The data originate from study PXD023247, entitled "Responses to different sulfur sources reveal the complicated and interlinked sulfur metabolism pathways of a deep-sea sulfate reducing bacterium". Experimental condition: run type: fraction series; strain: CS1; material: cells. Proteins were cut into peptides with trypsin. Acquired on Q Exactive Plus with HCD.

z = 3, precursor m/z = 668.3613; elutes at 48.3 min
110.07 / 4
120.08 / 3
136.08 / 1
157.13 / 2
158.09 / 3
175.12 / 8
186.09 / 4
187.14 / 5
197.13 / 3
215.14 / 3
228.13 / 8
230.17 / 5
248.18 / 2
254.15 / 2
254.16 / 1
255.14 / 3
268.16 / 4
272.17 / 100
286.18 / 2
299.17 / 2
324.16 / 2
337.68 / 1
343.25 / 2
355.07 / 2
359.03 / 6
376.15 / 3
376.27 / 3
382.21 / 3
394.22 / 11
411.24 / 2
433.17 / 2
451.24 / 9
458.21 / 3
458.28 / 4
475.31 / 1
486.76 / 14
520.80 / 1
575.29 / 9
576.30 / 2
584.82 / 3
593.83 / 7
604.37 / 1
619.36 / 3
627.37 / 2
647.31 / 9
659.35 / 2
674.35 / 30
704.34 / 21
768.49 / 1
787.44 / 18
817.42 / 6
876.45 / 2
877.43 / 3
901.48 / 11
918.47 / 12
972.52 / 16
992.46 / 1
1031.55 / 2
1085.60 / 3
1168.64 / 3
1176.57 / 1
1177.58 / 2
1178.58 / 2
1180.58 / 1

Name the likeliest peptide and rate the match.
(tmt)-TEDVINAITLGPYDPR (99%)

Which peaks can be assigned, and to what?
- imm. Y, 136.08
- y1-NH3, 158.09
- y1, 175.12
- int. NA, 186.09
- int. IT-CO, 187.14
- int. IT-H2O, 197.13
- int. IT, 215.14
- int. IN, 228.13
- whole tag, 230.17
- y2-H2O, 254.16
- y2-NH3, 255.14
- int. LGP, 268.16
- y2, 272.17
- int. AIT, 286.18
- int. INA, 299.17
- y5++, 324.16
- int. PYD, 376.15
- int. GPYD, 433.17
- b3, 575.29
- y5, 647.31
- b4, 674.35
- y6, 704.34
- b5, 787.44
- y7, 817.42
- b6, 901.48
- y8, 918.47
- b7, 972.52
- y9, 1031.55
- b8, 1085.60
- b9-H2O, 1168.64

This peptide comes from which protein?
HAMP domain-containing protein (E8L03_00715, A0ABX6NBB4), residues 70 to 85; it is shared, with other genes numbering 1.

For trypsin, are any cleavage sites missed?
None were missed.

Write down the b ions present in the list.
b3, b4, b5, b6, b7 and b8.